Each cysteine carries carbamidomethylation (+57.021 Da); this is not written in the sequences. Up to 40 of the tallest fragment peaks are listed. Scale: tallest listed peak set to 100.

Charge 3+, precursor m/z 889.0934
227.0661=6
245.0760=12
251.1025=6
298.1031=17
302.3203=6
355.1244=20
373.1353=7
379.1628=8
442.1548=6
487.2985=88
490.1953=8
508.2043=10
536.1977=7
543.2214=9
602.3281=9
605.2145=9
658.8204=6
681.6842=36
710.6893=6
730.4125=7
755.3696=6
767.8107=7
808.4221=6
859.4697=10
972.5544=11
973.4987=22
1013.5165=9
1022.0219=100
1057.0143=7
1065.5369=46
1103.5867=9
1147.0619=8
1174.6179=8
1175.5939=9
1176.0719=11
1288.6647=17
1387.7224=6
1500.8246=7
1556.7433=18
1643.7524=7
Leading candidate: EDAGYSPGLCDLVNAMLEKDPSKR [0.99]
Monoisotopic mass: 2664.2524 Da | Mass error: +2.3 ppm | Protein's organism: Giardia duodenalis | Neutral mass: 2664.258 Da
Annotated peaks:
227.0661	b2-H2O
245.0760	b2
251.1025	int YS
298.1031	b3-H2O
355.1244	b4-H2O
373.1353	b4
379.1628	int AGYS
487.2985	y4
508.2043	a5
536.1977	b5
543.2214	int PGLCD
602.3281	y5
605.2145	b6-H2O
730.4125	y6
808.4221	y14 2+
859.4697	y7
972.5544	y8
973.4987	y17 2+
1013.5165	y18-NH3 2+
1022.0219	y18 2+
1057.0143	y19-NH3 2+
1065.5369	y19 2+
1103.5867	y9
1147.0619	y20 2+
1174.6179	y10
1175.5939	y21 2+
1288.6647	y11
1387.7224	y12
1500.8246	y13

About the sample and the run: Taxonomy: Giardia duodenalis assemblage B. The sample: strain: WBC6; material: trophozoites; genotype: wild type (untransfected); medium: modified TYI-S-33. The digesting enzyme was trypsin. Measured on Q Exactive HF (HCD).